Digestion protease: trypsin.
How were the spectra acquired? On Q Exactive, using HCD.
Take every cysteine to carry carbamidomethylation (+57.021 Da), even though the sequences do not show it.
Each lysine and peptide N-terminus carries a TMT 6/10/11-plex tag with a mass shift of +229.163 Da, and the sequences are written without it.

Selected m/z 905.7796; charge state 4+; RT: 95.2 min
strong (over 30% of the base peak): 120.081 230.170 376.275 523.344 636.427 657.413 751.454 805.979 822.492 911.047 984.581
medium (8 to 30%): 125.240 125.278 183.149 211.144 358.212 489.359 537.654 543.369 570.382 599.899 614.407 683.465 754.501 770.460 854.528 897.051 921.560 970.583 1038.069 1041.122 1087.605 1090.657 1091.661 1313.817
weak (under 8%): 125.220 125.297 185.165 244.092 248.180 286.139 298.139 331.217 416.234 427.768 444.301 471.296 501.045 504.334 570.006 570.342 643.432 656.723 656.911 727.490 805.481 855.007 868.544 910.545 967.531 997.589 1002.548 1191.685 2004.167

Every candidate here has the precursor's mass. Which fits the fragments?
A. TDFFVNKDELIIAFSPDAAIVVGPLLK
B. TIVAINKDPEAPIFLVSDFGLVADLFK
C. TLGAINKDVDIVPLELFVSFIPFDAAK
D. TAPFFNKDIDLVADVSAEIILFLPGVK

Result: B, TIVAINKDPEAPIFLVSDFGLVADLFK. In terms of matched b and y ions, the counts are 3 for A, 22 for B, 3 for C and 2 for D.

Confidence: very high
Peak labels: 120.081 is Imm-F, 183.149 is internal PI-CO, 211.144 is internal PI, 230.170 is whole tag, 286.139 is internal VAD, 298.139 is internal PEA, 331.217 is b1, 358.212 is internal PIF, 376.275 is y1, 444.301 is b2, 471.296 is internal PIFL, 523.344 is y2, 543.369 is b3, 570.342 is internal KDP, 599.899 is b7^2+, 614.407 is b4, 636.427 is y3, 657.413 is b8^2+, 727.490 is b5, 751.454 is y4, 770.460 is b10^2+, 805.979 is b11^2+, 822.492 is y5, 911.047 is b13^2+, 921.560 is y6, 984.581 is b14^2+, 1041.122 is b15^2+, 1090.657 is b16^2+, 1091.661 is y8, 1191.685 is b18^2+, 1313.817 is b8